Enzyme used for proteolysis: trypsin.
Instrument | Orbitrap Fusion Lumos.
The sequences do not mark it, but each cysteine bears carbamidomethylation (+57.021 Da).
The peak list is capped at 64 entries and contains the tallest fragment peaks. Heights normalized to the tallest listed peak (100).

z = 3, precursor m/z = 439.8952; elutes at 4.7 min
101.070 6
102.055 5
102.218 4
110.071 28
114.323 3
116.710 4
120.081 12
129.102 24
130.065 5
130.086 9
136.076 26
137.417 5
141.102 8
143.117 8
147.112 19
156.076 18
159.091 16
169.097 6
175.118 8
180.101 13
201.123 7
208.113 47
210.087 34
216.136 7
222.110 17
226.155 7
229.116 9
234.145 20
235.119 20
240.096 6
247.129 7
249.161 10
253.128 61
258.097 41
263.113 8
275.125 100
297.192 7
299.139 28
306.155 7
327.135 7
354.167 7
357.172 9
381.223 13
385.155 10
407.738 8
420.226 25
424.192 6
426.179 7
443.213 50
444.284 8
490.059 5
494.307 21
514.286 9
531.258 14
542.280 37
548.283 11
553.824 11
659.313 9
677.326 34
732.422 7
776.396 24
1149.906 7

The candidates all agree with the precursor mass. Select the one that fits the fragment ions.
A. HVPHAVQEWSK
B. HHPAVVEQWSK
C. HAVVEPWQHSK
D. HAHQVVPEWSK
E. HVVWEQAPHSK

Option B.

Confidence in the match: 99%
Fragment assignments: 101.070 imm Q | 102.055 imm E | 110.071 imm H | 129.102 y1-H2O | 130.086 y1-NH3 | 141.102 internal PA-CO | 147.112 y1 | 159.091 imm W | 169.097 internal PA | 201.123 internal VE-CO | 216.136 y2-H2O | 222.110 b4^2+ | 229.116 internal VE | 234.145 y2 | 235.119 internal HP | 247.129 a2 | 275.125 b2 | 306.155 internal HPA | 354.167 b3-H2O | 420.226 y3 | 443.213 b4 | 514.286 a5 | 531.258 y4-NH3 | 542.280 b5 | 548.283 y4 | 659.313 y5-H2O | 677.326 y5 | 776.396 y6